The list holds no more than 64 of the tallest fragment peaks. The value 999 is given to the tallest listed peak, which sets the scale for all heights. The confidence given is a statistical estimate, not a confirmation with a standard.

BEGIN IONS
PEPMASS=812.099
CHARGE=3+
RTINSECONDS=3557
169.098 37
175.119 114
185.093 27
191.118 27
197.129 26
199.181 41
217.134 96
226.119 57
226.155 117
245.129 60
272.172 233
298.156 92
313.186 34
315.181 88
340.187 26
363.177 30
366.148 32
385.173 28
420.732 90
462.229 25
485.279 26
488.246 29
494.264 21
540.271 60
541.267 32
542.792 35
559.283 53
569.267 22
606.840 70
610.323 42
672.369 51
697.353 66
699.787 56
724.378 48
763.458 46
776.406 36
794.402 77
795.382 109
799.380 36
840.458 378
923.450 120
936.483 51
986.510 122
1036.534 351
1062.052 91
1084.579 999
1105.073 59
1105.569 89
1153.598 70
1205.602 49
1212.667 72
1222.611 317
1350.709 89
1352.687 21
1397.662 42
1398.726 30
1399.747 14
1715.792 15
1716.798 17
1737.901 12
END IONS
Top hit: KPSPAESPELWKPFPAIASEPR (99%)
Modified residues: none
Monoisotopic mass: 2433.2692 Da
Share of listed intensity explained: 79%
Cleavages seen: 17 of 21
Protein: Chromosome alignment-maintaining phosphoprotein 1 (Champ1, Q8K327)
Position in protein: 270-291
Taxon: Mus musculus
Precursor neutral mass: 2433.275 Da
Order taken from the database: P4-E6, P15-A16, S19-E20
Matched peaks: 1084.579 y10, 840.458 y8, 1036.534 b10, 1222.611 b11, 272.172 y2, 923.450 b9, 226.155 b2, 175.119 y1, 217.134 internal-PF-CO, 420.732 y8++, 1105.569 y20++ isotope, 1350.709 b12, 315.181 internal-WK, 794.402 b8, 1212.667 y11, 606.840 y11++, 1153.598 y21++, 697.353 b7, 245.129 internal-PF, 1105.073 y20++, 559.283 y5, 672.369 y6, 1205.602 b11-NH3, 724.378 b13++, 610.323 b6, 169.098 internal-PA, 776.406 b8-H2O, 542.792 y10++, 313.186 b3, 541.267 y5-H2O, 488.246 y4, 385.173 internal-SPAE, 185.093 internal-PS, 340.187 internal-PEL, 462.229 b9++, 494.264 y9++

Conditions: Source species: Mus musculus. The protease here was trypsin. Instrument used: Q Exactive HF-X. Fragmentation used: HCD.